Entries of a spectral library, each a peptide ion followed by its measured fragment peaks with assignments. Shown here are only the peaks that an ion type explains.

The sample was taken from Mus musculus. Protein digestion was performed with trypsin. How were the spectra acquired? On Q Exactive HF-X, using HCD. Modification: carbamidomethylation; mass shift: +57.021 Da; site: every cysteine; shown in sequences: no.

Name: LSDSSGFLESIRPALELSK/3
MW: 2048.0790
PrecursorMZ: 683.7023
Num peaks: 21
120.081 36 F immonium
129.103 30 y1-H2O+
147.113 16 y1+
173.129 74 a2+
201.124 55 b2+
203.066 12 int SD
234.145 27 y2+
298.140 13 b3-H2O+
316.152 13 b3+
347.230 18 y3+
678.403 19 y12++
751.928 15 y13++
757.440 9 y7+
780.444 49 y14++
823.959 48 y15++
867.477 52 y16++
915.977 9 y17-H2O++
924.986 100 y17++
959.509 19 y18-H2O++
968.505 88 y18++
1242.704 9 y11+
Match confidence: secure, 99%

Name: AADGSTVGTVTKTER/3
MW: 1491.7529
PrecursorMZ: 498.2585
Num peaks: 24
115.087 100 a2+
143.082 74 b2+
175.119 16 y1+
242.078 7 int DGS-H2O
258.109 13 b3+
260.088 6 int DGS
345.177 8 int GSTV
361.135 5 int DGST
405.208 9 y3+
446.249 24 y8++
495.783 24 y9++
533.304 7 y4+
546.307 23 y10++
580.818 6 y11-H2O++
589.824 12 y11++
609.328 6 y12-H2O++
618.335 32 y12++
634.352 25 y5+
666.841 16 y13-H2O++
675.846 65 y13++
711.364 12 y14++
733.426 14 y6+
891.490 90 y8+
990.558 18 y9+
Match confidence: secure, 99%